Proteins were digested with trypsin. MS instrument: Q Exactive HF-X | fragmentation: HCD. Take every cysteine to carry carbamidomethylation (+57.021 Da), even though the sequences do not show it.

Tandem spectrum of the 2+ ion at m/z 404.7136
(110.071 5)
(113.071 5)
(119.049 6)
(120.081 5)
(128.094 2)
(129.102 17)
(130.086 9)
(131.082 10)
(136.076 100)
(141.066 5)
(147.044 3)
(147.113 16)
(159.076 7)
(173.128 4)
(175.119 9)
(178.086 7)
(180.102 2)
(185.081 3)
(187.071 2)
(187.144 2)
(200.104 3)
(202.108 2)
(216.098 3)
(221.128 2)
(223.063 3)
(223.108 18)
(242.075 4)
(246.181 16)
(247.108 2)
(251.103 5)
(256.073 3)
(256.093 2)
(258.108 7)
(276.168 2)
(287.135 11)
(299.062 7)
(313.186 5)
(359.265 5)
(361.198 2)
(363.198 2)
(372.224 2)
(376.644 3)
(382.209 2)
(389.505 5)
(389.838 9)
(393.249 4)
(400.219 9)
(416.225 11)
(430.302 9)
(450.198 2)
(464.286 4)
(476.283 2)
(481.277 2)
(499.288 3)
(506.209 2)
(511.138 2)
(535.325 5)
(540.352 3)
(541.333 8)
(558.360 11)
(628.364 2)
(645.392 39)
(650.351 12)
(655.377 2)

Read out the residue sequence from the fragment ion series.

The precursor ion (m/z 404.7136, charge 2+) has a neutral mass of 807.413 Da.

Start at 19.018 (water plus a proton) and follow the y series from the C-terminus:
y1 147.113: +128.095 = K
y2 246.181: +99.068 = V
y3 393.249: +147.068 = F
y4 464.286: +71.037 = A
y5 535.325: +71.039 = A
y6 650.351: +115.026 = D
Going from the last y ion to the whole peptide (MH+): 158.07 = a gap consistent with A + S, or G + T

Reading, N- to C-terminus: [158.07]DAAFVK (unresolved stretches are given as masses).

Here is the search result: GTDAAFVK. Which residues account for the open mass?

GT weighs 158.069, for the gap of 158.07.
Total: 807.413 Da calculated, 807.413 Da from the precursor.

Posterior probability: 99%
Peak assignments:
120.081,imm. F
129.102,y1-H2O
130.086,y1-NH3
131.082,a2
141.066,b2-H2O
147.113,y1
159.076,b2
246.181,y2
256.093,b3-H2O
258.108,internal DAA
393.249,y3
464.286,y4
535.325,y5
650.351,y6
Probably co-isolated: YSQALVK [z=2] - b2 251.103, y3 359.265, y4 430.302, b4 450.198, y5 558.360, y6 645.392